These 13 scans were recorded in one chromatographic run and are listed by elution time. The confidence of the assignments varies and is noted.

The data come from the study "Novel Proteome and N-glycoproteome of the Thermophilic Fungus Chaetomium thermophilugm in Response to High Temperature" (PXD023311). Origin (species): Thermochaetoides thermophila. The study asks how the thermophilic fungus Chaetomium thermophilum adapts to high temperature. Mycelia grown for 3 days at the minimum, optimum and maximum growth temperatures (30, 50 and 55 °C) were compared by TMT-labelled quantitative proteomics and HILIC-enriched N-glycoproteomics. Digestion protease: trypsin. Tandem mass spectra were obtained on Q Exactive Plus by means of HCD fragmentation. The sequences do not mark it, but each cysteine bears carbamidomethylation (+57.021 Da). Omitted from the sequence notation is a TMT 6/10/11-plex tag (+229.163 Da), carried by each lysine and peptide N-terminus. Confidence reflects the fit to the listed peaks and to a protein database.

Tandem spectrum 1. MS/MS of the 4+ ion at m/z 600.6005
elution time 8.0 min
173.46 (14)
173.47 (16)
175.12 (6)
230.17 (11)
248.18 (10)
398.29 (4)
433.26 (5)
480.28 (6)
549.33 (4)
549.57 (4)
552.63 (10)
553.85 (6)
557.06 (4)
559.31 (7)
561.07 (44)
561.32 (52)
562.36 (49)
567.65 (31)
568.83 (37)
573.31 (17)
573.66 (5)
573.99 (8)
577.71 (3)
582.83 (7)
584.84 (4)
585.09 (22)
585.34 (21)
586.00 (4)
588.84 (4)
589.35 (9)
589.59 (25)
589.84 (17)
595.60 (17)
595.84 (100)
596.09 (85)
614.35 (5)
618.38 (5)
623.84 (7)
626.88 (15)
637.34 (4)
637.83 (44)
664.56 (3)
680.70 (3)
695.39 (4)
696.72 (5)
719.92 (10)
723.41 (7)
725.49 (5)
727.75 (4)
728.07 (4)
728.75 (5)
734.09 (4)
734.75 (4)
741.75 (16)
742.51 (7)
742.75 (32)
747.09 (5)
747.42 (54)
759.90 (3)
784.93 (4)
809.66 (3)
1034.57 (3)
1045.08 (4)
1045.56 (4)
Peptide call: GKGEEGEEPQRPLKR via the M+2 peak
Confidence in the match: moderate
Lower-ranked matches: nothing close
Assigned peaks: 175.12: y1, 230.17: cleaved tag, 480.28: b5++, 552.63: b11+++, 553.85: y7-NH3++, 562.36: y7++, 573.31: b7++, 595.60: p-H2O++++, 595.84: p-NH3++++, 596.09: p-NH3++++ 13C, 618.38: y8-NH3++, 626.88: y8++, 637.83: b8++, 719.92: y10++, 725.49: y4-NH3, 742.51: y4

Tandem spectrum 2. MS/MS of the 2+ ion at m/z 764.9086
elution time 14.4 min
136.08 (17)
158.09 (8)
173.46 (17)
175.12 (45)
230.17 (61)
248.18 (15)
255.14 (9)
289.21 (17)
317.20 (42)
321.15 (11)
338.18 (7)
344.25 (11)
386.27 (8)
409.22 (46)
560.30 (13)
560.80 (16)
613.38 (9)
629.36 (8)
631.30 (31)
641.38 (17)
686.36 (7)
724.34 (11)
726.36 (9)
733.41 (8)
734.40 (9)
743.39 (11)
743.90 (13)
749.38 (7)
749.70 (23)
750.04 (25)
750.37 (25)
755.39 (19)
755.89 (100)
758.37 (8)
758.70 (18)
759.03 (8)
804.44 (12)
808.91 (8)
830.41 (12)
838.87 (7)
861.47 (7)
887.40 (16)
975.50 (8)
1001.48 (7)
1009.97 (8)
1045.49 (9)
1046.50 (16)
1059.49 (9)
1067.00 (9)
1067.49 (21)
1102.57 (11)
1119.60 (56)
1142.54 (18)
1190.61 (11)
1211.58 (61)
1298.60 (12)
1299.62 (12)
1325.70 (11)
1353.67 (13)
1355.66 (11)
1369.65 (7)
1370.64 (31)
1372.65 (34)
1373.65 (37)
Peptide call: RGGEIVYDAYR via the M+1 peak
Confidence in the match: very high
Lower-ranked matches: nothing close
Species: Chaetomium thermophilum
Assigned peaks: 136.08: Y immonium, 158.09: y1-NH3, 175.12: y1, 230.17: cleaved tag, 321.15: y2-NH3, 338.18: y2, 386.27: b1, 409.22: y3, 560.30: b8++, 560.80: b8++ 13C, 629.36: b4, 755.89: p-NH3++, 1102.57: b8-NH3, 1119.60: b8, 1142.54: y10

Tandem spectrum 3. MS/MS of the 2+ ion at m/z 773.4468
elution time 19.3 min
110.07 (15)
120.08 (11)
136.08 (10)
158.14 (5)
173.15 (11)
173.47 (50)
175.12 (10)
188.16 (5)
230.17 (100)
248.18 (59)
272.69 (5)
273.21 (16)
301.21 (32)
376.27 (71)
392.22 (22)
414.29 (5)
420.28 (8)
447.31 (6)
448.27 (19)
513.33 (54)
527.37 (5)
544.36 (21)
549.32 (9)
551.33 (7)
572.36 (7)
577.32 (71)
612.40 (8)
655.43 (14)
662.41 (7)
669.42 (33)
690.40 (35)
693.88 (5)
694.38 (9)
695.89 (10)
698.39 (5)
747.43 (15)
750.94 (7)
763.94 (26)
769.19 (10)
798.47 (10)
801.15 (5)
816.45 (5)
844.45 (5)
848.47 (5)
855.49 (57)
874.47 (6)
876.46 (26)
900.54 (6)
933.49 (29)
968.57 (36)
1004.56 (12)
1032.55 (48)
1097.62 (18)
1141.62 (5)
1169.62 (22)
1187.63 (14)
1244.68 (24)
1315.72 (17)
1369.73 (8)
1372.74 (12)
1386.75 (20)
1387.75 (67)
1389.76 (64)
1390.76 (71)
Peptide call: AFEIGEGVHK via the M+1 peak
Confidence in the match: very high
Lower-ranked matches: nothing close
Species: Chaetomium thermophilum
Assigned peaks: 110.07: H immonium, 120.08: F immonium, 230.17: cleaved tag, 273.21: a1, 301.21: b1, 376.27: y1, 420.28: a2, 448.27: b2, 513.33: y2, 549.32: a3, 577.32: b3, 612.40: y3, 662.41: a4, 669.42: y4, 690.40: b4, 747.43: b5, 763.94: p-H2O++, 798.47: y5, 848.47: a6, 855.49: y6, 876.46: b6, 933.49: b7, 968.57: y7, 1004.56: a8, 1032.55: b8, 1097.62: y8, 1141.62: a9, 1169.62: b9, 1244.68: y9

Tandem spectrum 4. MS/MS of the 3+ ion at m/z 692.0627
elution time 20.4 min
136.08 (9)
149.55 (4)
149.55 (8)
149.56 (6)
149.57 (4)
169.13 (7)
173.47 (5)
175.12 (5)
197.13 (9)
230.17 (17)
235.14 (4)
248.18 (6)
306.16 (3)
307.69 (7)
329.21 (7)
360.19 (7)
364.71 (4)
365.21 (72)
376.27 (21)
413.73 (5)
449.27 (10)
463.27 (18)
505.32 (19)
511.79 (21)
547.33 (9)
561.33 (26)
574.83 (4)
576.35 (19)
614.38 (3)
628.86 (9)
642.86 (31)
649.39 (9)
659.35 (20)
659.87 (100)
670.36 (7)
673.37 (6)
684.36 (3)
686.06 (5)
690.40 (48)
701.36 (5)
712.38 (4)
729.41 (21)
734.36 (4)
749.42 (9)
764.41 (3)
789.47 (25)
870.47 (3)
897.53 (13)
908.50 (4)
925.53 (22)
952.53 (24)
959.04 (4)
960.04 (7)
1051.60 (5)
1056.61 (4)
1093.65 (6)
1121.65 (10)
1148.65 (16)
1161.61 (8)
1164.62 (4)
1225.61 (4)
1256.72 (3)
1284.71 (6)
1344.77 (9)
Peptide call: LRDDPVPVYVNAEK via the M+1 peak
Confidence in the match: very high
Lower-ranked matches: nothing close
Species: Chaetomium thermophilum
Assigned peaks: 136.08: Y immonium, 169.13: internal-PV-CO, 197.13: internal-PV, 230.17: cleaved tag, 307.69: b3++, 360.19: internal-PVY, 365.21: b4++, 376.27: y1, 413.73: b5++, 463.27: b6++, 505.32: y2, 511.79: b7++, 561.33: b8++, 574.83: y8++, 576.35: y3, 614.38: b3, 642.86: b9++, 673.37: y4-NH3, 686.06: p-NH3+++, 690.40: y4, 712.38: b4-NH3, 729.41: b4, 749.42: b11++, 789.47: y5, 897.53: a6, 908.50: b6-NH3, 925.53: b6, 952.53: y6, 1051.60: y7, 1093.65: a8, 1121.65: b8, 1148.65: y8, 1256.72: a9, 1284.71: b9, 1344.77: y10

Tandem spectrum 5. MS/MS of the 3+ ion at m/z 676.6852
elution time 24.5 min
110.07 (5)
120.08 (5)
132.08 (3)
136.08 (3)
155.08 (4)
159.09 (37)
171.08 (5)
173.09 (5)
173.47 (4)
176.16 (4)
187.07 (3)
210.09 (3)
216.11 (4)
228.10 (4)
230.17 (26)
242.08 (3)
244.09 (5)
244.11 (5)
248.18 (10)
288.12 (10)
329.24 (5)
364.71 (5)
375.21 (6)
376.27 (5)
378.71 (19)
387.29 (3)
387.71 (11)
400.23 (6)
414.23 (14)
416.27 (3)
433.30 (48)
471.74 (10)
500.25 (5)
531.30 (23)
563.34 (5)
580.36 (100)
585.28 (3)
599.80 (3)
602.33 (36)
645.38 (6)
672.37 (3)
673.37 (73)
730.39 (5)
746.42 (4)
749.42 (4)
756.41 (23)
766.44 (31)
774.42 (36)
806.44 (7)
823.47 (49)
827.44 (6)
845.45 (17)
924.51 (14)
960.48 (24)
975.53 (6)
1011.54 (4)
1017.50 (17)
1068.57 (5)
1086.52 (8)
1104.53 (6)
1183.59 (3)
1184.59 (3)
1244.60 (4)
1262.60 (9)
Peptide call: no reliable match

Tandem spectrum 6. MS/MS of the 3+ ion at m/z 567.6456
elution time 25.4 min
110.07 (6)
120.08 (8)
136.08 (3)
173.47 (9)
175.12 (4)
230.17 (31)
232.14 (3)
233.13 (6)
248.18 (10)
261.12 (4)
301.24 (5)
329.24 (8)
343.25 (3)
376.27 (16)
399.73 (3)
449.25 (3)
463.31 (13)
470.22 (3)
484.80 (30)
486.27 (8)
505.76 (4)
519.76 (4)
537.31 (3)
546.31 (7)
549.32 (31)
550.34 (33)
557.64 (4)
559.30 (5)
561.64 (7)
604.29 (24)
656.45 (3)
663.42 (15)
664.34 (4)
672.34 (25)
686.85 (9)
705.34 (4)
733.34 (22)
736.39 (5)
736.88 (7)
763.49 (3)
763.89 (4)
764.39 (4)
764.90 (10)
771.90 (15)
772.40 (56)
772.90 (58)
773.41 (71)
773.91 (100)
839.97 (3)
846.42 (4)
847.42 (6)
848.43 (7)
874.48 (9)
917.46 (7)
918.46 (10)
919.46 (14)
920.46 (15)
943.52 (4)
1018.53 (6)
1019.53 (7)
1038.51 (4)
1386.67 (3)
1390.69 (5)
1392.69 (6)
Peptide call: unidentified

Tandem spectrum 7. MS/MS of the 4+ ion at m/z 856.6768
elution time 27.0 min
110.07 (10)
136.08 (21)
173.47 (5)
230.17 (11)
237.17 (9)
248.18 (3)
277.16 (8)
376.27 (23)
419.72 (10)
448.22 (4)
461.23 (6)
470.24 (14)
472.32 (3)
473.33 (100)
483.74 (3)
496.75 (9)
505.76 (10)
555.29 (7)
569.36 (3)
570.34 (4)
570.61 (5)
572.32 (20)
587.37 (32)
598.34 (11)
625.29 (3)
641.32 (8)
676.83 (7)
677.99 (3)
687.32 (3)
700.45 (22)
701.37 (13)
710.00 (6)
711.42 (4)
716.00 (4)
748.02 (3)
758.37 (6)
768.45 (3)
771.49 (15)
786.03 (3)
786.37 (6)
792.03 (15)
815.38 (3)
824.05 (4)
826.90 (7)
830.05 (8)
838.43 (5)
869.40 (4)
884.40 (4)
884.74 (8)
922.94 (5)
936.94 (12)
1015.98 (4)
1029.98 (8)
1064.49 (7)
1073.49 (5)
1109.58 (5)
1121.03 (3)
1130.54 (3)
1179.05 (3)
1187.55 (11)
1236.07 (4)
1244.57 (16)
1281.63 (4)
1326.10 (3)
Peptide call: NIDEHTAVGDAYHGYWSLDNYALNPK via the M+2 peak
Confidence in the match: very high
Lower-ranked matches: nothing close
Species: Chaetomium thermophilum
Assigned peaks: 110.07: H immonium, 136.08: Y immonium, 230.17: cleaved tag, 237.17: y2++, 376.27: y1, 419.72: b5++, 461.23: b6-H2O++, 470.24: b6++, 473.33: y2, 496.75: b7-H2O++, 505.76: b7++, 555.29: b8++, 569.36: y3-H2O, 570.34: y3-NH3, 570.61: b14+++, 572.32: b3, 587.37: y3, 641.32: b10++, 676.83: b11++, 700.45: y4, 701.37: b4, 716.00: b17+++, 758.37: b12++, 771.49: y5, 792.03: b19+++, 826.90: b13++, 830.05: b20+++, 838.43: b5, 884.40: b21+++, 884.74: b21+++ 13C, 936.94: b15++, 1029.98: b16++, 1064.49: b17-H2O++, 1073.49: b17++, 1109.58: b8, 1121.03: b18-H2O++, 1187.55: b19++, 1236.07: b20-NH3++, 1244.57: b20++, 1281.63: b10, 1326.10: b21++

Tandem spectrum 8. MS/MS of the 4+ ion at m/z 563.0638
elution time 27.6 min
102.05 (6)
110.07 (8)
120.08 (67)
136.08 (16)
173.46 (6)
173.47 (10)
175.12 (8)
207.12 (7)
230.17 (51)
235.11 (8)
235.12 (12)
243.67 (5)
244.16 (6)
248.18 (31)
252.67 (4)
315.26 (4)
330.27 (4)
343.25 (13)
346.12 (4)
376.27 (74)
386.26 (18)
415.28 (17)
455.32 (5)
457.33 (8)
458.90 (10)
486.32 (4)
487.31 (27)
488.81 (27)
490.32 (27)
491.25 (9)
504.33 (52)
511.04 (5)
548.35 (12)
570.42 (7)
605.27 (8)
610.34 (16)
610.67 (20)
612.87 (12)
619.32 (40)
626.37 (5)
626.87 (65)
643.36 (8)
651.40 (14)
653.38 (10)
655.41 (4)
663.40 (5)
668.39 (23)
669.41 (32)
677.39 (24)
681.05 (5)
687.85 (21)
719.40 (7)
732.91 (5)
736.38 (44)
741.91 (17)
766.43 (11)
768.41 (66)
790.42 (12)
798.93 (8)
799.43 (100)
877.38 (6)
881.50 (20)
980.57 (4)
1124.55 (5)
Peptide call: KLEFFETEDFQK via the M+1 peak
Confidence in the match: very high
Lower-ranked matches: nothing close
Species: Chaetomium thermophilum
Assigned peaks: 102.05: E immonium, 120.08: F immonium, 230.17: cleaved tag, 244.16: y2-NH3++, 252.67: y2++, 346.12: internal-TED, 376.27: y1, 415.28: b3++, 486.32: y2-H2O, 487.31: y2-NH3, 488.81: b4++, 504.33: y2, 626.87: b6++, 651.40: y3, 668.39: b7-H2O++, 677.39: b7++, 732.91: b8-H2O++, 741.91: b8++, 766.43: y4, 790.42: b9-H2O++, 799.43: b9++

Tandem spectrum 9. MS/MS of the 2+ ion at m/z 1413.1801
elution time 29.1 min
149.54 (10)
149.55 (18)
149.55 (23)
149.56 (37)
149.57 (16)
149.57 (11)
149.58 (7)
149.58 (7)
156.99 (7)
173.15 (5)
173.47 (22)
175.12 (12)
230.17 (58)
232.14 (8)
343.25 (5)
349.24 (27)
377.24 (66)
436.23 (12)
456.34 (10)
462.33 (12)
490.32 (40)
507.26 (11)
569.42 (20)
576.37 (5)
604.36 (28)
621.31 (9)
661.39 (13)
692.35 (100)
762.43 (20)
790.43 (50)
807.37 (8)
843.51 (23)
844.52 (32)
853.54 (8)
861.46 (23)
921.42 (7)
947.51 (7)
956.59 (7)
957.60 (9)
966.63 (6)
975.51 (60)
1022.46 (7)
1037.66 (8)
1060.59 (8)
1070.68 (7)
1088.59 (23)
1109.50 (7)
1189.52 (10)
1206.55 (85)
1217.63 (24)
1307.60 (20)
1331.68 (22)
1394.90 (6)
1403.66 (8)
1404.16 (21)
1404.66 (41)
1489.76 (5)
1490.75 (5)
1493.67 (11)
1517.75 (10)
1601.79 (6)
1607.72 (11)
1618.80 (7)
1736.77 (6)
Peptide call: FINGEANIENWTPSTNDANAGFGR via the M+1 peak
Confidence in the match: very high
Lower-ranked matches: nothing close
Species: Chaetomium thermophilum
Assigned peaks: 175.12: y1, 230.17: cleaved tag, 232.14: y2, 349.24: a1, 377.24: b1, 436.23: y4, 462.33: a2, 490.32: b2, 507.26: y5, 576.37: a3, 604.36: b3, 621.31: y6, 661.39: b4, 692.35: y7, 762.43: a5, 790.43: b5, 807.37: y8, 861.46: b6, 921.42: y9, 947.51: a7, 975.51: b7, 1022.46: y10, 1060.59: a8, 1088.59: b8, 1109.50: y11, 1189.52: y12-NH3, 1206.55: y12, 1217.63: b9, 1307.60: y13, 1331.68: b10, 1403.66: p-H2O++, 1404.16: p-NH3++, 1404.66: p-NH3++ 13C, 1489.76: a11, 1493.67: y14, 1517.75: b11, 1601.79: b12-NH3, 1607.72: y15, 1618.80: b12, 1736.77: y16

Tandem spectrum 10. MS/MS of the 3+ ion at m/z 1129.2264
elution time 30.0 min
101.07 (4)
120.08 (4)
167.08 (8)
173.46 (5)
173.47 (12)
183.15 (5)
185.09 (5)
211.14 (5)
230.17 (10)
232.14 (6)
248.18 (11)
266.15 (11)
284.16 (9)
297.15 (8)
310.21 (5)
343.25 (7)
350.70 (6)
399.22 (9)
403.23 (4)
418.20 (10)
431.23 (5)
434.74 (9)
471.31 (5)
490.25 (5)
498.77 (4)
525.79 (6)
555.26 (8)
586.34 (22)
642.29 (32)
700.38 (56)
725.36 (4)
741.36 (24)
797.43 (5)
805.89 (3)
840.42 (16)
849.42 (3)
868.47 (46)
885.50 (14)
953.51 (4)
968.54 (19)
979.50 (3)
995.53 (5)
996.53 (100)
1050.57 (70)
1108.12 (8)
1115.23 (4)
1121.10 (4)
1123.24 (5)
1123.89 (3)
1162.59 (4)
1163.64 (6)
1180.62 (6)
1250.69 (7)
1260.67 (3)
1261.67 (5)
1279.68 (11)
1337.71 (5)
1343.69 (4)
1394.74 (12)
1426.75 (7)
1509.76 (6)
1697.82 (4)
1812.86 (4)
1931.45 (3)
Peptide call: IQDNPAQPSVFFN(deam)GMDGSSLPIVVSHGEGR
Confidence in the match: high
Lower-ranked matches: nothing close
Species: Chaetomium thermophilum
Assigned peaks: 101.07: Q immonium, 120.08: F immonium, 167.08: internal-PS-H2O, 183.15: internal-LP-CO, 185.09: internal-PS, 211.14: internal-LP, 230.17: cleaved tag, 232.14: y2, 266.15: internal-PSV-H2O, 284.16: internal-PSV, 297.15: internal-PAQ, 310.21: internal-PIV, 343.25: b1, 418.20: y4, 431.23: internal-PSVF, 471.31: b2, 525.79: y10++, 555.26: y5, 586.34: b3, 642.29: y6, 700.38: b4, 741.36: y7, 797.43: b5, 840.42: y8, 849.42: y17++, 868.47: b6, 953.51: y9, 968.54: a7, 979.50: b7-NH3, 996.53: b7, 1050.57: y10, 1162.59: b9-H2O, 1180.62: b9, 1250.69: y12, 1261.67: b10-H2O, 1279.68: b10, 1337.71: y13, 1394.74: y14, 1426.75: b11, 1509.76: y15, 1697.82: y17, 1812.86: y18

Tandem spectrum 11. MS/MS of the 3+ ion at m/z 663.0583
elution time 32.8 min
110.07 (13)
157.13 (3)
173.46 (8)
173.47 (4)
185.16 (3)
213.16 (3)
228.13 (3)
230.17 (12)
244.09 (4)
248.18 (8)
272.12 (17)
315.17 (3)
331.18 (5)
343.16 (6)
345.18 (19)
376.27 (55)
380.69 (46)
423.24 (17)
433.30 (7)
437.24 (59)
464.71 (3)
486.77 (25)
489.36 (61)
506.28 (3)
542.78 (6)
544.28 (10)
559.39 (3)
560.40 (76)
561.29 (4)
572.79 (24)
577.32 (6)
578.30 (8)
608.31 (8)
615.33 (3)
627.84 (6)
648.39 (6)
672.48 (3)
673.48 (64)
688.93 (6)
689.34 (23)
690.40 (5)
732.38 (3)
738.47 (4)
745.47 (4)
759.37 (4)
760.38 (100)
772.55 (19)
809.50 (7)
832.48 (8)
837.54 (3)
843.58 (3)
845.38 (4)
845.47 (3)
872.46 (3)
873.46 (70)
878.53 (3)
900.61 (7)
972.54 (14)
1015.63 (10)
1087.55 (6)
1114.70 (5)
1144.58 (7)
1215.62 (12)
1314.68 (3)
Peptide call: QGYQ(-nh3)AIVDGAVLAIK
Confidence in the match: low
Lower-ranked matches: Q(-nh3)GYQAIVDGAVLAIK, very low
These differ only in where the modification sits.
Assigned peaks, taking the likeliest candidate: 185.16: internal-IV-CO, 213.16: internal-IV, 228.13: internal-GAV, 230.17: cleaved tag, 244.09: internal-DGA, 272.12: internal-VDG, 343.16: internal-VDGA, 376.27: y1, 489.36: y2, 560.40: y3, 561.29: b3-NH3, 673.48: y4, 689.34: b4, 732.38: a5, 760.38: b5, 772.55: y5, 843.58: y6, 845.47: a6, 873.46: b6, 900.61: y7, 972.54: b7, 1015.63: y8, 1087.55: b8, 1114.70: y9, 1144.58: b9, 1215.62: b10, 1314.68: b11

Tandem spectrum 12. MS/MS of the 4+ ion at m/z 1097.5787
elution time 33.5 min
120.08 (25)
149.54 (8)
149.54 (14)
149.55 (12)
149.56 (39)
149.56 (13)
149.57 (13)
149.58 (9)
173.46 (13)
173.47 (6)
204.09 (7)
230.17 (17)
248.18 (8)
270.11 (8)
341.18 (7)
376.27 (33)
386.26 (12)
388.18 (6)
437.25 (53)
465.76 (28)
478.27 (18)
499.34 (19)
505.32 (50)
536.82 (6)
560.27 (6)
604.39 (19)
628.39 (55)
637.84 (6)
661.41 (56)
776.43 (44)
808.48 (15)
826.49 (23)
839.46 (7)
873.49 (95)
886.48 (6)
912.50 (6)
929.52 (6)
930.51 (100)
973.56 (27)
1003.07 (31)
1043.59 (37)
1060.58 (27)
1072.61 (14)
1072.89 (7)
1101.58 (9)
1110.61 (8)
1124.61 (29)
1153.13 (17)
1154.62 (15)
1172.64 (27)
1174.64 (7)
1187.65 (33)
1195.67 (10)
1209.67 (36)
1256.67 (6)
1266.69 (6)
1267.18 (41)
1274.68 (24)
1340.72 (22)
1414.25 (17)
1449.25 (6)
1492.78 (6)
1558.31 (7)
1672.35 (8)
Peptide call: GVIEPTFVDSPLYKDQGIDFFSSNVELGPN(deam)GVEK via the M+1 peak
Confidence in the match: high
Lower-ranked matches: nothing close
Species: Chaetomium thermophilum
Assigned peaks: 120.08: F immonium, 230.17: cleaved tag, 270.11: internal-GPN(deam), 376.27: y1, 386.26: b2, 388.18: internal-SSNV, 437.25: y6++, 465.76: y7++, 499.34: b3, 505.32: y2, 560.27: internal-PTFVD, 604.39: y3, 628.39: b4, 661.41: y4, 776.43: y5, 808.48: b6-H2O, 826.49: b6, 873.49: y6, 912.50: y7-H2O, 930.51: y7, 973.56: b7, 1003.07: b14++, 1043.59: y8, 1060.58: b15++, 1072.61: b8, 1124.61: b16++, 1153.13: b17++, 1154.62: y9-H2O, 1172.64: y9, 1187.65: b9, 1209.67: b18++, 1256.67: b10-H2O, 1267.18: b19++, 1274.68: b10, 1340.72: b20++, 1414.25: b21++, 1449.25: b22-NH3++, 1492.78: b23-NH3++, 1558.31: b24++, 1672.35: b26++

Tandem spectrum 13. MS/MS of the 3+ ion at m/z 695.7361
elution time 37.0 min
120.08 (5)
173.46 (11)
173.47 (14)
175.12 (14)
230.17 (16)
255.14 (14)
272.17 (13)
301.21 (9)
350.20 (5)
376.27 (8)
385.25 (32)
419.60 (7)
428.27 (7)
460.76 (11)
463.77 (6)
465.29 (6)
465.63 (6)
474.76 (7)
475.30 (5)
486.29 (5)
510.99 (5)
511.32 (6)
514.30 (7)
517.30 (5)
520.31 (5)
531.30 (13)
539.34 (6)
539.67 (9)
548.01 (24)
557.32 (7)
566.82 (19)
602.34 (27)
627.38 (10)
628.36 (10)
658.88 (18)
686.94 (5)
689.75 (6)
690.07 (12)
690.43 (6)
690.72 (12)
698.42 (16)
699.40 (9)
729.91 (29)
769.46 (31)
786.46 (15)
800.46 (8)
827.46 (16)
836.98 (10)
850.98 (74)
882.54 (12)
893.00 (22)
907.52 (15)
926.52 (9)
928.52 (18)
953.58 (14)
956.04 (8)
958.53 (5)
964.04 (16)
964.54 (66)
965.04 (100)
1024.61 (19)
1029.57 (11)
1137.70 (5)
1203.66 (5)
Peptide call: unknown